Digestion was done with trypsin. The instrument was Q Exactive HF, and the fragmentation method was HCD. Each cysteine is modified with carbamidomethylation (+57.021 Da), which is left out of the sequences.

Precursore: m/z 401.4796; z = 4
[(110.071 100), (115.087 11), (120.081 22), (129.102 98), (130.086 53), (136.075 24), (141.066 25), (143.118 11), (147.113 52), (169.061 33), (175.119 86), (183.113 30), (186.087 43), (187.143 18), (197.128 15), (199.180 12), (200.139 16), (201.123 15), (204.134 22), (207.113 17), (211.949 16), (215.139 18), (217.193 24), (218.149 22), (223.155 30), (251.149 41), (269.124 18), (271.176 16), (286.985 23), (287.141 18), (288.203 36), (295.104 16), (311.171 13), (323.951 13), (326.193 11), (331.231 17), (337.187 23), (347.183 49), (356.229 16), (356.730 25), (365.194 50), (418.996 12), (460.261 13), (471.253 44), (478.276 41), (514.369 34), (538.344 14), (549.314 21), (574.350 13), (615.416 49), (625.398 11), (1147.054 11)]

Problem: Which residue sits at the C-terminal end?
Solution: Lysine [K].

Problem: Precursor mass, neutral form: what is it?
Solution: The expression (m/z − 1.00728) × 4 evaluates to 1601.889 Da.

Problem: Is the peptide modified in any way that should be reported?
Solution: None to report.

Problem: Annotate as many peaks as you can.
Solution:
110.071 imm(H)
129.102 y1-H2O
130.086 y1-NH3
147.113 y1
200.139 y2-H2O
201.123 y2-NH3
218.149 y2
223.155 a2
251.149 b2
331.231 y3
347.183 b3-H2O
365.194 b3
460.261 b4-H2O
471.253 y8(2+)
478.276 b4
549.314 b5

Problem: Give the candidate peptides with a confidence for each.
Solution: HINLAIHKDTELAK, high, 99%